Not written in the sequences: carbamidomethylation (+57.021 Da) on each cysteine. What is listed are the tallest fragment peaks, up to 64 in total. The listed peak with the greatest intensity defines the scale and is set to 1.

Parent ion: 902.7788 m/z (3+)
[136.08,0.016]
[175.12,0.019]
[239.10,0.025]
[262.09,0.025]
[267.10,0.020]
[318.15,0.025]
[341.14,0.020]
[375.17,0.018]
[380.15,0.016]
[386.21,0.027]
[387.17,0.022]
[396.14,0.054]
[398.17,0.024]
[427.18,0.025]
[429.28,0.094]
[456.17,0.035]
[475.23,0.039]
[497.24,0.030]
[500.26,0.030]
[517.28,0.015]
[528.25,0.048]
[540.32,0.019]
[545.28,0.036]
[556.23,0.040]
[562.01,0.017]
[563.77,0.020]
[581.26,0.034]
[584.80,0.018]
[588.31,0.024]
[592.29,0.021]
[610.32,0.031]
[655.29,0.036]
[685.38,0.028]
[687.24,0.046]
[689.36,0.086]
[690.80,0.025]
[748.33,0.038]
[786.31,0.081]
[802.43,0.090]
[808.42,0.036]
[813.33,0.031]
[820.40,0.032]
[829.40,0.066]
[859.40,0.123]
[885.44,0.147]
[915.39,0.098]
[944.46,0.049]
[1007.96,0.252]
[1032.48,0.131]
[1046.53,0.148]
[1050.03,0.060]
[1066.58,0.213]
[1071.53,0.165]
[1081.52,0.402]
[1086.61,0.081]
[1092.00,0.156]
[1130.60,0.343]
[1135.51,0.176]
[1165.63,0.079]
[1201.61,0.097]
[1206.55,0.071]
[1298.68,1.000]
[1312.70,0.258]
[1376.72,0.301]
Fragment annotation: 1081.52 (y19^2), 1130.60 (y10), 1376.72 (y12), 429.28 (y4), 528.25 (b5-17), 687.24 (int PNEDCA), 545.28 (b5), 456.17 (int PNED), 318.15 (b3), 341.14 (int PNE), 540.32 (y5-17), 375.17 (int IM[Oxidation]N)
Matches:
* GIM[Oxidation]NLPNEDCAVFVGM[Oxidation]LQQQPGKK, probability 60%
Observed mass: 2705.315 Da

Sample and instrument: Species in the dataset: Homo sapiens and Toxoplasma gondii RH. The sample: strain: RH AP2XII-1 mAID / AP2XI-2 mAID; material: infected human foreskin fibroblast cells; genotype: AP2XII-1 and AP2XI-2 conditional double knockdown (auxin-inducible degron); treatment: indole-3-acetic acid (AP2 depletion); time: 48 h; medium: DMEM with 10% fetal bovine serum. The digest was prepared with trypsin. Acquired on Q Exactive HF.